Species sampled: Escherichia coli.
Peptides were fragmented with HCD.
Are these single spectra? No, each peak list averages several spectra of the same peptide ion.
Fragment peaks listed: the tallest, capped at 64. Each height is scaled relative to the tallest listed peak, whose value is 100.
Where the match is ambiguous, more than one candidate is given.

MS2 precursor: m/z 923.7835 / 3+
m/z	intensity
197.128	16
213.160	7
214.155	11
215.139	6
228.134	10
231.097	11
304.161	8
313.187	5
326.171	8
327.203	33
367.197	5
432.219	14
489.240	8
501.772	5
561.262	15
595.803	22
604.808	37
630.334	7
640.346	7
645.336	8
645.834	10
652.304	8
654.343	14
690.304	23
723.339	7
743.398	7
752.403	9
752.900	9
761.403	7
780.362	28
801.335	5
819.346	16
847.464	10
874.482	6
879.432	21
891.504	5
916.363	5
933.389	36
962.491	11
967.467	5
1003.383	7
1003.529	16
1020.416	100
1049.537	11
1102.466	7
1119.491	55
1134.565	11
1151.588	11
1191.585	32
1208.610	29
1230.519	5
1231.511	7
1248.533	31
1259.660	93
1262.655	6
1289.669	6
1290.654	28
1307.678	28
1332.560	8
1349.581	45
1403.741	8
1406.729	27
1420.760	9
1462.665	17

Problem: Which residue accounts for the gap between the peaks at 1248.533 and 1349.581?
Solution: Observed 101.048, residue mass 101.048, matched to threonine (T).

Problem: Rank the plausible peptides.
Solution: QLAAVAHSLEMGVLTEVSNEEEQER 0.99

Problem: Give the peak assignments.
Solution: 304.161: y(2) | 432.219: y(3) | 561.262: y(4) | 690.304: y(5) | 819.346: y(6) | 933.389: y(7) | 1020.416: y(8) | 1119.491: y(9) | 1248.533: y(10) | 1349.581: y(11) | 1462.665: y(12) | 313.187: b(3) | 891.504: b(9) | 1151.588: b(11) | 1208.610: b(12) | 604.808: b(12)++ | 1307.678: b(13) | 654.343: b(13)++ | 1420.760: b(14) | 761.403: b(15)++ | 801.335: y(6)-H2O | 916.363: y(7)-NH3 | 1102.466: y(9)-NH3 | 1230.519: y(10)-H2O | 1231.511: y(10)-NH3 | 1332.560: y(11)-NH3 | 367.197: b(4)-NH3 | 874.482: b(9)-NH3 | 1003.529: b(10)-NH3 | 501.772: b(10)-H2O++ | 1134.565: b(11)-NH3 | 1191.585: b(12)-NH3 | 595.803: b(12)-H2O++ | 1289.669: b(13)-H2O | 1290.654: b(13)-NH3 | 645.336: b(13)-H2O++ | 645.834: b(13)-NH3++ | 1403.741: b(14)-NH3 | 752.403: b(15)-H2O++ | 752.900: b(15)-NH3++ | 214.155: a(2) | 197.128: internal LT-H2O | 213.160: internal VL | 215.139: internal LT | 231.097: internal TE

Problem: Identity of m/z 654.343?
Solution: m/z 654.343 is assigned as b(13)++, that is, the first 13 residues (QLAAVAHSLEMGV), charge 2+.